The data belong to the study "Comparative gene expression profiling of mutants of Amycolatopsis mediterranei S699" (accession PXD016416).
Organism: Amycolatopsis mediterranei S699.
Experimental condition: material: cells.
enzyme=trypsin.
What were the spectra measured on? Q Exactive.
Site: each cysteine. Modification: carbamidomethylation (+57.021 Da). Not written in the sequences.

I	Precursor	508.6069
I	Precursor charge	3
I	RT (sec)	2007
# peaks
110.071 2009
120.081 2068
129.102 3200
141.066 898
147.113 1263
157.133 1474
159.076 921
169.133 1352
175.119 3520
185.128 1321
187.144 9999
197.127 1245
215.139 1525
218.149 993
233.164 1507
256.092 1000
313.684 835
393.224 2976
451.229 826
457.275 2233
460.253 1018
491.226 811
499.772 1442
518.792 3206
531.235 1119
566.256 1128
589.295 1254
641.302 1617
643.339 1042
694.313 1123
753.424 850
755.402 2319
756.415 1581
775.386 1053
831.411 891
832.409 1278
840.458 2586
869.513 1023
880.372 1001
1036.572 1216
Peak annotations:
- y1 +K, 147.113
- y2 +A, 218.149
- y7, 753.424
- y8 +S, 840.458
- y10 +PV, 1036.572
- y10^2, 518.792
- b2 +TL, 215.139
- y1-18, 129.102
- b2-18, 197.127
- a2, 187.144
- imm. H, 110.071
Sequence: TLGTDPVSGHEIVAK, strong, 90%
Source protein: DNA topoisomerase 1 (topA, A0A9R0P769) | Species: Amycolatopsis mediterranei | Order not shown by the fragments: T1-L2, G3-D5, P6-V7, G9-V13